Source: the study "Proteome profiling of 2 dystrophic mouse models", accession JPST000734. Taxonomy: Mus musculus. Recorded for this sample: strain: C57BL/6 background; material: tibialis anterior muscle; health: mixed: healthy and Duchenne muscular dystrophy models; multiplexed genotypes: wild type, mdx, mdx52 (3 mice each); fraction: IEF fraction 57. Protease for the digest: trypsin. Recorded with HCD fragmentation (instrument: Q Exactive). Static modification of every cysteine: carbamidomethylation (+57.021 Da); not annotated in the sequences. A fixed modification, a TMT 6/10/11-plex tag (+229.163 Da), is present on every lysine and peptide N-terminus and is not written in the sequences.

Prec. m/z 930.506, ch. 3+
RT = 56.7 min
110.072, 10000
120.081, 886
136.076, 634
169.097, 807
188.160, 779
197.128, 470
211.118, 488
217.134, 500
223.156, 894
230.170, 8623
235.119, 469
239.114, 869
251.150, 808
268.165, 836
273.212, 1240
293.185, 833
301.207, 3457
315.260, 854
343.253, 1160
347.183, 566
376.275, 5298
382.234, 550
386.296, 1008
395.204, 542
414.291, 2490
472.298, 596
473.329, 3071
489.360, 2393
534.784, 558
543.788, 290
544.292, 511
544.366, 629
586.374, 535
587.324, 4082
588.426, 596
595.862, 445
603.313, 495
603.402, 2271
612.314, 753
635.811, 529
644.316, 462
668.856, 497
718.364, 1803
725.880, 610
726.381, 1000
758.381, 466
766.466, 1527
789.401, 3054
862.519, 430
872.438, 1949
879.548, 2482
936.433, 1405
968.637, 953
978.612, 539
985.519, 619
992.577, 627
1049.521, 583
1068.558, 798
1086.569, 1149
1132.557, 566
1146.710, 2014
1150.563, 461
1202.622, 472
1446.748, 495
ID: IEDMAM[+15.9949]LTHLNEPAVLYNLK
Confidence: 0.99
Close rivals: n/a
Elemental formula: C119[13C]8H207N27[15N]2O36S2 | Monoisotopic mass: 2788.4909 Da | Share of listed intensity explained: 69% | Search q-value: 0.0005 | Protein: Myosin-3 (Myh3, P13541) | Position in protein: 88-107 | Neutral mass: 2788.496 Da | Residues whose order the peaks leave open: L10-E12, P13-A14
Marked peaks: {"376.28": "y1+", "489.36": "y2+", "603.40": "y3+", "766.47": "y4+", "879.55": "y5+", "978.61": "y6+", "1146.71": "y8+", "343.25": "b1+", "472.30": "b2+", "587.32": "b3+", "718.36": "b4+", "789.40": "b5+", "936.43": "b6+", "1049.52": "b7+", "1150.56": "b8+", "644.32": "b9++", "586.37": "y3-NH3+", "862.52": "y5-NH3+", "872.44": "b6-CH4SO+", "985.52": "b7-CH4SO+", "1086.57": "b8-CH4SO+", "1132.56": "b8-H2O+", "315.26": "a1+", "169.10": "internal PA", "211.12": "internal TH-CO", "223.16": "internal HL-CO", "239.11": "internal TH", "251.15": "internal HL", "268.17": "internal PAV", "110.07": "immonium H", "136.08": "immonium Y", "230.17": "intact tag"}